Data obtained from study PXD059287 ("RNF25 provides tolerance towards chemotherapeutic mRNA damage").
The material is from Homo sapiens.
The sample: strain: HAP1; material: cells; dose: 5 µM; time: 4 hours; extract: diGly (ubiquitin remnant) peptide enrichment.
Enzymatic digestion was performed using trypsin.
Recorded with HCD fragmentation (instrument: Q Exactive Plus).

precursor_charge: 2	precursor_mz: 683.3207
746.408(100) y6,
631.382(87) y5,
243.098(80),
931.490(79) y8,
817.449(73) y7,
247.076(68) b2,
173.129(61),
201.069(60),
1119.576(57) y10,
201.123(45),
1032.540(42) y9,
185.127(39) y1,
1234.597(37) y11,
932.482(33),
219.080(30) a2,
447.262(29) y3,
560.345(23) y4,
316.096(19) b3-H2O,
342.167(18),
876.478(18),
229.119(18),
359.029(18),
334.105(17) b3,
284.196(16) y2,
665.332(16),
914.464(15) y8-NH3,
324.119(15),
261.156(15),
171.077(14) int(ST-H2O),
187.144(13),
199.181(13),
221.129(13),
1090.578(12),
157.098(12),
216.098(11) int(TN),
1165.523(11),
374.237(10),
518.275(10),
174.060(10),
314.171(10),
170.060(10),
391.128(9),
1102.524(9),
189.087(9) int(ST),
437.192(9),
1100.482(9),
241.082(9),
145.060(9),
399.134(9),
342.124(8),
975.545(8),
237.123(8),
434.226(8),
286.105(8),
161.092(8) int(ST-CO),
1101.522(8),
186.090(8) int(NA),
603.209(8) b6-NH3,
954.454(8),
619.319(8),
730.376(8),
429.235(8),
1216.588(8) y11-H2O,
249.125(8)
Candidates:
1. MDSTNADALYVR(+10), probability 99%
Chemical formula: C50[13C]6H90N12[15N]4O21S
Monoisotopic mass: 1364.6270 Da
Precursor error: -0.1 ppm
Explained intensity: 54%
Cleavages seen: 11 of 11
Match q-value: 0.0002
Species: Homo sapiens
Measured neutral mass: 1364.627 Da
Order not shown by the fragments: none